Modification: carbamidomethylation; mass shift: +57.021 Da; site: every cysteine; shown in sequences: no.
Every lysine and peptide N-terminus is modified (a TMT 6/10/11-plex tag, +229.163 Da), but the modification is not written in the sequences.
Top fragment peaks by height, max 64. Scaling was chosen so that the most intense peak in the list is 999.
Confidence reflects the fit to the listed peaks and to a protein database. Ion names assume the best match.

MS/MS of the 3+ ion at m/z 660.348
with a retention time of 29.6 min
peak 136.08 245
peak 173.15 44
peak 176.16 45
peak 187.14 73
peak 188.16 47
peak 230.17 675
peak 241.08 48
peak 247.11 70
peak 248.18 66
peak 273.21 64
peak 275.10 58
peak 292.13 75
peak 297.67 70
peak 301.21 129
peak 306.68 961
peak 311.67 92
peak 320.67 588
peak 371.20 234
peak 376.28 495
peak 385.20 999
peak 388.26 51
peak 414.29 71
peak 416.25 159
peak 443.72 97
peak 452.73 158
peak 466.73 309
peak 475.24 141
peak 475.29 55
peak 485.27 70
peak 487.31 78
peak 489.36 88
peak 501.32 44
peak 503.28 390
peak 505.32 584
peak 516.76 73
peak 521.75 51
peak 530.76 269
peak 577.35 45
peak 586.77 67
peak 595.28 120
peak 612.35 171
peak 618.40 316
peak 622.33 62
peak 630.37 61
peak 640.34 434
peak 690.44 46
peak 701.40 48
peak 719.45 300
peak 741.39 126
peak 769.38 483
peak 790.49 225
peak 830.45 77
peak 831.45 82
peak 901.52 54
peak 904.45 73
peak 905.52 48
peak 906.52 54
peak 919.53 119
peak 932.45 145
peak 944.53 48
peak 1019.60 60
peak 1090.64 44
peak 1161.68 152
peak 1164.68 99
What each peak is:
376.28  y1
505.32  y2
618.40  y3
719.45  y4
790.49  y5
919.53  y6
416.25  b1
503.28  b2
640.34  b3
320.67  b3²⁺
769.38  b4
385.20  b4²⁺
932.45  b5
466.73  b5²⁺
530.76  b6²⁺
595.28  b7²⁺
487.31  y2-H2O
901.52  y6-H2O
485.27  b2-H2O
622.33  b3-H2O
311.67  b3-H2O²⁺
521.75  b6-H2O²⁺
586.77  b7-NH3²⁺
388.26  a1
475.29  a2
612.35  a3
741.39  a4
904.45  a5
292.13  int(YQ)
136.08  immonium Y
230.17  cleaved tag
Top candidate: WSHEYQEATIEK
How sure: 99%
Chemical formula: C84[13C]8H137N19[15N]2O27 | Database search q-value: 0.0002 | From protein: NAD(+) hydrolase SARM1 (Sarm1, D3ZUM2) | Species: Rattus norvegicus | Neutral mass: 1978.022 Da | Residues the ladder does not order: none
Likely interfering peptide: ALSEAELK [z=2] - b2 414.29, y2 489.36, b3 501.32, b4 630.37, b5 701.40, b6 830.45, y6 905.52

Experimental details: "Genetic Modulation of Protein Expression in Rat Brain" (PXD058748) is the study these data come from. Sampled organism(s): Rattus norvegicus. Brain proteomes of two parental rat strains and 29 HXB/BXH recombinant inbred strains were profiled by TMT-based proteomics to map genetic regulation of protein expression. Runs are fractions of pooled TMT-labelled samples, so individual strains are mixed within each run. enzyme=trypsin. Instrument: Orbitrap Fusion (fragmentation by HCD).